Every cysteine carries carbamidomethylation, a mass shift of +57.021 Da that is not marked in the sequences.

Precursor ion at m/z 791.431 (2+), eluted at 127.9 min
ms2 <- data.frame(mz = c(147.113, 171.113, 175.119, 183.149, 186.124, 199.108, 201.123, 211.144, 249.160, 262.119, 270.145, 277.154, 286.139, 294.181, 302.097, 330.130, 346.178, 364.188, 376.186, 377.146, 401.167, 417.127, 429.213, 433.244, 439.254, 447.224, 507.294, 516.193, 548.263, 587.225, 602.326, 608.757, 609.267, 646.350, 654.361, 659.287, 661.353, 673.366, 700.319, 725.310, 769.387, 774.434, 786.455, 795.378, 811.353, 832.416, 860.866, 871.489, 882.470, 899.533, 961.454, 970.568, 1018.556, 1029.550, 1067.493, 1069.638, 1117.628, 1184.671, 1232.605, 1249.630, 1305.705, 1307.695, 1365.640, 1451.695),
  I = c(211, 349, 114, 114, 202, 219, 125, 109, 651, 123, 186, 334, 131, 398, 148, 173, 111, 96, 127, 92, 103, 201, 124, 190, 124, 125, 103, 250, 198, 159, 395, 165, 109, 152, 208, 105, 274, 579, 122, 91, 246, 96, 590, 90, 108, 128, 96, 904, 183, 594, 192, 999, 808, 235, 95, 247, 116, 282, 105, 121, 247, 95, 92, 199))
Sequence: YLSTVFPILDQTGK [99%]
Mods: none; Bond coverage: 10 of 13; From protein: PAS domain-containing protein (Bd3679, Q6MH77); Residues: 301-314; Organism: Bdellovibrio bacteriovorus; Neutral mass: 1580.847 Da
Peak labels: 871.489: y8, 1018.556: y9, 249.160: a2, 277.154: b2, 661.353: y6, 1305.705: y12, 147.113: y1, 186.124: y2-H2O, 548.263: y5, 433.244: y4, 447.224: b4-H2O, 439.254: int(PILD), 1117.628: y10, 346.178: b3-H2O, 364.188: b3, 774.434: y7

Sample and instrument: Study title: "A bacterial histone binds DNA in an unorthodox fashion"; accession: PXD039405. Experimental condition: organism: Bdellovibrio bacteriovorus; material: cells; extract: whole cell extract; method: Q Exactive, HCD, 120 min gradient. Cleavage enzyme: trypsin. Tandem mass spectra were obtained by HCD.